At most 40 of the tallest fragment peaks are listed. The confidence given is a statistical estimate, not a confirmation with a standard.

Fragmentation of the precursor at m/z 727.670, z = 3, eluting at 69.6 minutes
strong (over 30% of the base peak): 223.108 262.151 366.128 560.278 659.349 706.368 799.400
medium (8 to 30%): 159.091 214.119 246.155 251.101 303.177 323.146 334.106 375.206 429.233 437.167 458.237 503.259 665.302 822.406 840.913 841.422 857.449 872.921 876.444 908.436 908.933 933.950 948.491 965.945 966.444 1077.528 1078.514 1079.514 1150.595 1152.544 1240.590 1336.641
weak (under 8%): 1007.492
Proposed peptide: SYDAM[+15.9949]GEPTGAIDNRPIDSR
Probability correct: 0.90
Also possible: none
Mods: oxidation on M5
Monoisotopic mass: 2179.9804 Da
Cleavages seen: 7 of 19
Measured neutral mass: 2179.988 Da
Order not shown by the fragments: S1-Y2, G6-E7, P8-D13, N14-D18, S19-R20
Identified fragments:
* 262.151 = y2
* 429.233 = y7 2+
* 706.368 = y13 2+
* 799.400 = y15 2+
* 872.921 = y16 2+
* 908.436 = y17 2+
* 965.945 = y18 2+
* 251.101 = b2
* 366.128 = b3
* 437.167 = b4
* 840.913 = y16-CH4SO 2+
* 933.950 = y18-CH4SO 2+
* 223.108 = a2
* 334.106 = internal DAM[+15.9949]
* 841.422 = y16-CH4SO 2+ iso1
* 908.933 = y17 2+ iso1
* 966.444 = y18 2+ iso1

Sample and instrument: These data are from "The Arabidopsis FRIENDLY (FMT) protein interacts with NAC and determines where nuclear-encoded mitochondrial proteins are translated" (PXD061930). The biological source of the sample is Arabidopsis thaliana. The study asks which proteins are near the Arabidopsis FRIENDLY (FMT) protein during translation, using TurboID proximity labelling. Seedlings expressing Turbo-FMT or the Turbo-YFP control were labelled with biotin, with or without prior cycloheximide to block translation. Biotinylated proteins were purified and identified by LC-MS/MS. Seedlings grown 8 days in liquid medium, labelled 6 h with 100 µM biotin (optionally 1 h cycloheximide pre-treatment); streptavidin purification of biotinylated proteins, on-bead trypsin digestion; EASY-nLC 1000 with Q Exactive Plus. Conditions of this sample: material: seedlings; time: 8 days growth, 6 h biotin labelling; medium: liquid medium; extract: streptavidin-purified biotinylated proteins, on-bead trypsin digest. For digestion, trypsin was used. The data come from Q Exactive Plus.